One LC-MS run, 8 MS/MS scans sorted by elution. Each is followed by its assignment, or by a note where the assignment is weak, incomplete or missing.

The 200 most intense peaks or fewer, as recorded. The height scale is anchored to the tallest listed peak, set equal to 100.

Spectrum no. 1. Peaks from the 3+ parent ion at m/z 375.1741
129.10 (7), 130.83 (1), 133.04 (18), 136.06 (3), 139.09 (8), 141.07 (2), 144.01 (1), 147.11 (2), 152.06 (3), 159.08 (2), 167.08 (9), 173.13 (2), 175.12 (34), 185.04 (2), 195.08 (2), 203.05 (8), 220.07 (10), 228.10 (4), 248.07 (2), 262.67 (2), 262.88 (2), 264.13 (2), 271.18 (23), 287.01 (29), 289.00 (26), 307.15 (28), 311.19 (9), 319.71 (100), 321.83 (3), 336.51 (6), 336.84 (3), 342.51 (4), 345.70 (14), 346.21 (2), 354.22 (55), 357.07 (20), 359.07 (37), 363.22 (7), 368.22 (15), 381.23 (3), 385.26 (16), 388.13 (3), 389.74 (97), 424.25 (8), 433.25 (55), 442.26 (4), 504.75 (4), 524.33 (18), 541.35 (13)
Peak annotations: y1 +R = 175.12, y4 +PLR = 541.35, y4(2+) = 271.18, y5(2+) +P = 319.71, y8(3+) +SAS[Phospho] = 321.83, b2 +C[Carbamidomethyl]S = 248.07, y4-17 = 524.33, y4-17(2+) = 262.67, y5-17(2+) = 311.19, y6-98(2+) = 354.22, y7-98(2+) = 389.74, y8-98(2+) = 433.25, b4-98 = 388.13, a1 = 133.04, a2 = 220.07, prec-98(3+) = 342.51, int(SA-18) = 141.07, int(SA) = 159.08
Suggested sequence: C[Carbamidomethyl]SAS[Phospho]PPLRR
ID confidence: high, 98%
Lower-ranked matches: -
Monoisotopic mass: 1122.5005 Da | Error: -0.1 ppm | Bond coverage: 5 of 8 | Order not fixed by the main ion series: A3-S4, P6-R8

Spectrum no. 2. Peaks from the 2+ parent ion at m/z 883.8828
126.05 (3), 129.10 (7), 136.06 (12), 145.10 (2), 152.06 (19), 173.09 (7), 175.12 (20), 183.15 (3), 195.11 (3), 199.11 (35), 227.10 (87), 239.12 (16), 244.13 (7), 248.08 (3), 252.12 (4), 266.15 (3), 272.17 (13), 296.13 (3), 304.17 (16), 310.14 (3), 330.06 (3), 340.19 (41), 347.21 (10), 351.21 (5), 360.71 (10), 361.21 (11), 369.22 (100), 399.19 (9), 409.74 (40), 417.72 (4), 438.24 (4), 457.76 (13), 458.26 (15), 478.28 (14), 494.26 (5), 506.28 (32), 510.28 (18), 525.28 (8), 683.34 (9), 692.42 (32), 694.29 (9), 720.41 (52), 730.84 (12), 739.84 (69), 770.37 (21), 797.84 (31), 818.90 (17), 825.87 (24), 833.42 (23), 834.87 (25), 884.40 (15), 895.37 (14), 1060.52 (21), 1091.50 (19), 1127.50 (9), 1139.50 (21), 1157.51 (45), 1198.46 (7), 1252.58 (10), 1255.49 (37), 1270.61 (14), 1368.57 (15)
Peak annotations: y1 +R = 175.12, y2 +P = 272.17, y3 +P = 369.22, y6 +ASS[Phospho] = 694.29, y8 +NS = 895.37, y11 +SSE = 1198.46, y12 +G = 1255.49, y13 +L = 1368.57, y15(2+) +PE = 797.84, b2 +AT = 173.09, b4 +PE = 399.19, y3-18 = 351.21, y4-98 = 438.24, y5-98 = 525.28, y7-98 = 683.34, y12-98 = 1157.51, y13-98 = 1270.61, b5-18 = 494.26, a2 = 145.10, int(PEL) = 340.19
Suggested sequence: ATPELGSSENSASS[Phospho]PPR
ID confidence: high, 98%
Lower-ranked matches: -
Monoisotopic mass: 1765.7520 Da | Error: -0.5 ppm | Bond coverage: 9 of 16 | Order not fixed by the main ion series: A1-T2, P3-E4, S7-E9, N10-S11, A12-S14

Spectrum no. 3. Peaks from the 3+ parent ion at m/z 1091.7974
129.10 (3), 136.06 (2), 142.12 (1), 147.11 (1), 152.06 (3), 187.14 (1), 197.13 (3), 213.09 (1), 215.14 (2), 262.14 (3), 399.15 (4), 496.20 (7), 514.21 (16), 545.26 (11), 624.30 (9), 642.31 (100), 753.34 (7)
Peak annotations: y1 +K = 147.11, y2 +D = 262.14, y5 +PGE = 545.26, y6 +P = 642.31, b2 +IT = 215.14, y1-18 = 129.10, y6-18 = 624.30, y7-18 = 753.34, b2-18 = 197.13, a2 = 187.14, int(PD) = 213.09, int(PGED) = 399.15, int(PPGED) = 496.20
Suggested sequence: ITETGAVKPTGEC[Carbamidomethyl]SGEQS[Phospho]PDTNYEPPGEDK
ID confidence: very low, 35%
Lower-ranked matches: ITETGAVKPTGEC[Carbamidomethyl]S[Phospho]GEQSPDTNYEPPGEDK, very low, 5%; ITETGAVKPTGEC[Carbamidomethyl]SGEQSPDT[Phospho]NYEPPGEDK, very low, 5%
Positional isomers that this scan does not fully resolve.

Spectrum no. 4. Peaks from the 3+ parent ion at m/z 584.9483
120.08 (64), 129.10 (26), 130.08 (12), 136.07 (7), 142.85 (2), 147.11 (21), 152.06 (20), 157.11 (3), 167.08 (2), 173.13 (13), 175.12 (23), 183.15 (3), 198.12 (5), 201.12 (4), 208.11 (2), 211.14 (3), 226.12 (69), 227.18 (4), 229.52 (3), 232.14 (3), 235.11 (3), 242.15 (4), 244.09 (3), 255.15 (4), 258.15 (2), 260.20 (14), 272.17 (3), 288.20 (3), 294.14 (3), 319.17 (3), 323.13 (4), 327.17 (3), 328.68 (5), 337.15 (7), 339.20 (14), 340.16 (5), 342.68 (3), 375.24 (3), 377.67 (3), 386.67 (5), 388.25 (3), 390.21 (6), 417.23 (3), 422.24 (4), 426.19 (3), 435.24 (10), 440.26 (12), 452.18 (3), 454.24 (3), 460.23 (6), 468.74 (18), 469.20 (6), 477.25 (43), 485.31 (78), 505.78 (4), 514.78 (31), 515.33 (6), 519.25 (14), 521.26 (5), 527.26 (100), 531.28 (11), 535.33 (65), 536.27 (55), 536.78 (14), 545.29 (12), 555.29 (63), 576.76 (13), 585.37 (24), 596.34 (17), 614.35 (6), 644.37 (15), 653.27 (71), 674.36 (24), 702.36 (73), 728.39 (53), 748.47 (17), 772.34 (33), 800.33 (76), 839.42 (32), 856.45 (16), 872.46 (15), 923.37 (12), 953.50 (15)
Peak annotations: y1 +K = 147.11, y2 +I = 260.20, y3 +Q = 388.25, y4 +P = 485.31, y5 +E = 614.35, y6 +N = 728.39, y7 +Q = 856.45, y8 +P = 953.50, y8(2+) = 477.25, b2 +TR = 258.15, b5 +S[Phospho]LD = 653.27, b6 +F = 800.33, y1-18 = 129.10, y1-17 = 130.08, y5-18 = 596.34, y7-17 = 839.42, y8-17(2+) = 468.74, b4-98 = 440.26, b5-98 = 555.29, b6-98 = 702.36, b9-98(2+) = 521.26, a6 = 772.34, int(PQ-28) = 198.12, int(PQ) = 226.12, int(QI) = 242.15, int(NE) = 244.09, int(PQI) = 339.20, int(PQN) = 340.16, imm(F) = 120.08
Suggested sequence: TRS[Phospho]LDFPQNEPQIK
ID confidence: fairly high, 90%
Lower-ranked matches: T[Phospho]RSLDFPQNEPQIK, very low, 5%
Positional isomers that this scan does not fully resolve.
Monoisotopic mass: 1751.8244 Da | Error: -0.7 ppm | Bond coverage: 10 of 13 | Order not fixed by the main ion series: T1-R2, S3-D5

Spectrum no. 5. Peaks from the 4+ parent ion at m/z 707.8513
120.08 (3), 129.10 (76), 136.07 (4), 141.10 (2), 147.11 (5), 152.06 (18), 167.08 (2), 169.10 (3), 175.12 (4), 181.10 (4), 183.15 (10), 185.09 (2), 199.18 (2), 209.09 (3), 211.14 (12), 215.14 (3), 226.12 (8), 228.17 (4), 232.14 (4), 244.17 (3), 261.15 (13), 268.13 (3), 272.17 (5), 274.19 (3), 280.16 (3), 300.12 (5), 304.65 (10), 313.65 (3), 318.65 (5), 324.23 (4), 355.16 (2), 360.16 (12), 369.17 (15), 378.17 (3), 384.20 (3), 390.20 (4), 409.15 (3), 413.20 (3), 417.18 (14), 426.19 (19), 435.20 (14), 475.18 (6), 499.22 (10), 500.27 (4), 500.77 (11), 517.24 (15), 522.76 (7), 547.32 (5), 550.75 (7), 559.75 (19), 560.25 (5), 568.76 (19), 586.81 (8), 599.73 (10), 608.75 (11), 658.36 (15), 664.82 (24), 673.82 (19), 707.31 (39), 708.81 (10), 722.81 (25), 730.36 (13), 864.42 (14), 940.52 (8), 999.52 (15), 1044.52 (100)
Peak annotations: y1 +K = 147.11, y2 +N = 261.15, y3 +E = 390.20, y9 = 1044.52, y9(2+) = 522.76, y10(2+) +K = 586.81, y17(2+) = 940.52, b8(2+) = 475.18, b13(2+) = 722.81, y1-18 = 129.10, b4-98 = 384.20, b5-98 = 499.22, b6-98(2+) = 318.65, b7-98(2+) = 369.17, b7-18(2+) = 409.15, b8-98(2+) = 426.19, b11-98(2+) = 568.76, b11-18(2+) = 608.75, b13-98(2+) = 673.82, b14-98(2+) = 730.36, int(SP-18) = 167.08, int(PL-28) = 183.15, int(SP) = 185.09, int(PL) = 211.14, int(VK) = 228.17, int(PSD) = 300.12, int(PLL) = 324.23, int(PSDL) = 413.20
Suggested sequence: RTGS[Phospho]DHTNPTSPLLVKPSDLLEENK
ID confidence: low, 55%
Lower-ranked matches: RT[Phospho]GSDHTNPTSPLLVKPSDLLEENK, very low, 25%; RTGSDHT[Phospho]NPTSPLLVKPSDLLEENK, very low, 10%; RTGSDHTNPTS[Phospho]PLLVKPSDLLEENK, very low, 5%
Positional isomers that this scan does not fully resolve.

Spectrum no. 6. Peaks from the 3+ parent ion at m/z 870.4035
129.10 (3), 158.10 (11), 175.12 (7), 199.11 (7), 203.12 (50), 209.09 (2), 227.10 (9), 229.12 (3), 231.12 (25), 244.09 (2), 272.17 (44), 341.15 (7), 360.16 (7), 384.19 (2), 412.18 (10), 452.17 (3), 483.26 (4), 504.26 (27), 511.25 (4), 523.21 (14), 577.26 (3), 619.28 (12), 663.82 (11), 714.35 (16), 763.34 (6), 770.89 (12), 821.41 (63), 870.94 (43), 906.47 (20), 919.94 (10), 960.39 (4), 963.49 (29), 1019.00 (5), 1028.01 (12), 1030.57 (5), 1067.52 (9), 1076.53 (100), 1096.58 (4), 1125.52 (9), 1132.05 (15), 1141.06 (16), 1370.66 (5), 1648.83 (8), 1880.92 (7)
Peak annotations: y1 +R = 175.12, y2 +P = 272.17, y12(2+) = 763.34, y15(2+) +VTI = 919.94, y19(2+) = 1125.52, b2 +MV = 231.12, b3 +E = 360.16, y4-98 = 504.26, y5-98 = 619.28, y8-98 = 960.39, y11-98(2+) = 663.82, y12-98(2+) = 714.35, y13-98(2+) = 770.89, y14-98(2+) = 821.41, y16-98(2+) = 906.47, y17-98(2+) = 963.49, y18-98(2+) = 1028.01, y19-98(2+) = 1076.53, y20-98(2+) = 1141.06, a2 = 203.12, int(TP) = 199.11, int(EP-18) = 209.09, int(EP) = 227.10, int(VE) = 229.12, int(EN) = 244.09, int(PEN) = 341.15, int(PENA) = 412.18, int(PENAV) = 511.25
Suggested sequence: MVEPENAVTITPLRPEDDYS[Phospho]PR
ID confidence: high, 99%
Lower-ranked matches: -
Monoisotopic mass: 2608.1880 Da | Error: +0.2 ppm | Bond coverage: 6 of 21 | Order not fixed by the main ion series: M1-V2, P4-A7, V8-I10, T11-S20

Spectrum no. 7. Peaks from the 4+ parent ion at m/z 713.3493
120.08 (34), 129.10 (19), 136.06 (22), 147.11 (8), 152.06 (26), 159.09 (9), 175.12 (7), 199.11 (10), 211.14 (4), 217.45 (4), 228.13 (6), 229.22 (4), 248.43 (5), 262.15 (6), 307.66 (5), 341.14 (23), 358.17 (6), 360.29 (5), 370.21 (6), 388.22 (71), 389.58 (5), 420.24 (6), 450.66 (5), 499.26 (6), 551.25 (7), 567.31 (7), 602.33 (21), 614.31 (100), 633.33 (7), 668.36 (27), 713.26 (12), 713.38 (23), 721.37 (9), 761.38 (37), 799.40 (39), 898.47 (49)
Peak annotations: y1 +K = 147.11, y4 +PGS = 388.22, y6 +PE = 614.31, y6(2+) = 307.66, y7 +F = 761.38, y13(2+) = 721.37, b6 = 602.33, y1-18 = 129.10, y4-18 = 370.21, y5-18 = 499.26, b2-17 = 211.14, int(PT) = 199.11, int(NL) = 228.13, int(PEN) = 341.14, imm(F) = 120.08
Suggested sequence: KVVGSMPTAGSAGS[Phospho]VPENLNLFPEPGSK
ID confidence: very low, 25%
Lower-ranked matches: KVVGSMPTAGS[Phospho]AGSVPENLNLFPEPGSK, very low, 20%; KVVGSMPT[Phospho]AGSAGSVPENLNLFPEPGSK, very low, 15%
Positional isomers that this scan does not fully resolve.

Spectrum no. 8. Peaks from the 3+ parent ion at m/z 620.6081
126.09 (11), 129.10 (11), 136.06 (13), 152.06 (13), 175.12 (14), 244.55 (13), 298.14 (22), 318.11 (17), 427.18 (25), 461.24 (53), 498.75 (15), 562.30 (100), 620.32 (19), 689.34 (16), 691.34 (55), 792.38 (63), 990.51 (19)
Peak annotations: y1 +R = 175.12, y4 +GTQ = 461.24, y5 +T = 562.30, y6 +E = 691.34, y7 +T = 792.38, b3-98 = 298.14, b4-98 = 427.18, int(AMD) = 318.11
Suggested sequence: S[Phospho]LDEIAMDLTETGTQR
ID confidence: fairly high, 90%
Lower-ranked matches: -
Monoisotopic mass: 1858.8020 Da | Error: +0.3 ppm | Bond coverage: 5 of 15 | Order not fixed by the main ion series: S1-L9, G13-Q15

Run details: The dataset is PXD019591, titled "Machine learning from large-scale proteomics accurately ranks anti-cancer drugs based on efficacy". The biological material was derived from Homo sapiens. Sample conditions: material: cancer cell line. The sample was digested using trypsin. Acquisition was done on Q Exactive Plus.